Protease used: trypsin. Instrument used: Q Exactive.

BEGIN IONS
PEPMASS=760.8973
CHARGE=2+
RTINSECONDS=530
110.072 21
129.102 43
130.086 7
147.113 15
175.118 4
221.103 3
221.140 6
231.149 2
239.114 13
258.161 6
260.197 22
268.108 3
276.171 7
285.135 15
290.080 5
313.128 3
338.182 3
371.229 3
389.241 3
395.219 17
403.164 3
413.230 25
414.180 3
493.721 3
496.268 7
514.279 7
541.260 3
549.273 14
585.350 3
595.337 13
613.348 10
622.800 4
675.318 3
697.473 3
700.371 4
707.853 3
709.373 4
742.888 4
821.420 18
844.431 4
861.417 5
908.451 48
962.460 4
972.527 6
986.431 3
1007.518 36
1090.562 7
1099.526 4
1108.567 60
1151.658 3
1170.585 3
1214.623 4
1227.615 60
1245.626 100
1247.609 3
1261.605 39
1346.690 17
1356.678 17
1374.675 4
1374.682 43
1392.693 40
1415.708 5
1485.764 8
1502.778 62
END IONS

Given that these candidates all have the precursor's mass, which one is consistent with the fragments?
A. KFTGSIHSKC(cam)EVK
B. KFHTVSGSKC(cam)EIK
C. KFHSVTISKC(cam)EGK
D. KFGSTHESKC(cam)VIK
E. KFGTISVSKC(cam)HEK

Answer: B

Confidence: confident, 99%
Assignments: 110.072 immonium H | 129.102 y1-H2O | 130.086 y1-NH3 | 147.113 y1 | 221.103 int HT-H2O | 239.114 int HT | 258.161 b2-H2O | 260.197 y2 | 276.171 b2 | 285.135 int FH | 290.080 int C(cam)E | 338.182 int HTV | 371.229 y3-H2O | 389.241 y3 | 395.219 b3-H2O | 403.164 int C(cam)EI | 413.230 b3 | 496.268 b4-H2O | 514.279 b4 | 549.273 y4 | 585.350 a5 | 595.337 b5-H2O | 613.348 b5 | 700.371 b6 | 821.420 y7 | 844.431 b8 | 908.451 y8 | 972.527 b9 | 1007.518 y9 | 1090.562 y10-H2O | 1108.567 y10 | 1227.615 y11-H2O | 1245.626 y11 | 1261.605 b11 | 1346.690 a12 | 1356.678 b12-H2O | 1374.682 b12 | 1392.693 y12